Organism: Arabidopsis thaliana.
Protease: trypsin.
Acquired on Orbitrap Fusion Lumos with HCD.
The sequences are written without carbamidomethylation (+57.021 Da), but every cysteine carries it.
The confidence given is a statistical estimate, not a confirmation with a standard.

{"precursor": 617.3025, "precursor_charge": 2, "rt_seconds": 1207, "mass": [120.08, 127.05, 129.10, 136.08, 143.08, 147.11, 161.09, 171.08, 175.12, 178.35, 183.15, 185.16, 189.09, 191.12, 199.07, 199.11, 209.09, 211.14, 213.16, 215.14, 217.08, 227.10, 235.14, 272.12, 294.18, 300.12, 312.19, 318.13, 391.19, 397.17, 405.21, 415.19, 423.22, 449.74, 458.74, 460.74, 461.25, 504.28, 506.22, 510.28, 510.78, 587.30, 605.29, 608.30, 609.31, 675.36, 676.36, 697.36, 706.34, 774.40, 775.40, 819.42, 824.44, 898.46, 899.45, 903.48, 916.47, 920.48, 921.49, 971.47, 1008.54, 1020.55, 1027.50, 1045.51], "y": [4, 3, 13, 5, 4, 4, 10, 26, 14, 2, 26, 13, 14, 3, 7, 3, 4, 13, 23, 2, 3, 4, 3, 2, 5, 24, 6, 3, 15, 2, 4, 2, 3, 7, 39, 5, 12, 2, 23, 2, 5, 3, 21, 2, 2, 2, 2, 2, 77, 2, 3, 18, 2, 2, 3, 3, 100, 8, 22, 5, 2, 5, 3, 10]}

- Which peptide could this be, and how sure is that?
  TSEPITVDTDR (99%)

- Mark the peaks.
  161.09 is a2 | 171.08 is b2-18 | 175.12 is y1 | 183.15 is int PI-28 | 189.09 is b2 | 199.07 is int SE-18 | 199.11 is int EP-28 | 209.09 is int EP-18 | 211.14 is int PI | 215.14 is int IT | 217.08 is int SE | 227.10 is int EP | 294.18 is int PIT-18 | 300.12 is b3-18 | 312.19 is int PIT | 318.13 is b3 | 391.19 is y3 | 397.17 is b4-18 | 415.19 is b4 | 449.74 is y8-18^2 | 458.74 is y8^2 | 506.22 is y4 | 605.29 is y5 | 608.30 is precursor-18^2 | 706.34 is y6 | 819.42 is y7 | 898.46 is y8-18 | 899.45 is y8-17 | 916.47 is y8 | 1027.50 is y9-18 | 1045.51 is y9

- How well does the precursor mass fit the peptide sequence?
  The m/z should be 617.3015 in theory, so the error is +1.6 ppm.

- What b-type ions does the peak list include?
  b2, b3 and b4.

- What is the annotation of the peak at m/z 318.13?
  m/z 318.13 is labelled b3, which refers to the first 3 residues (TSE), charge 1+.

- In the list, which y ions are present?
  y1, y3, y4, y5, y6, y7, y8 and y9.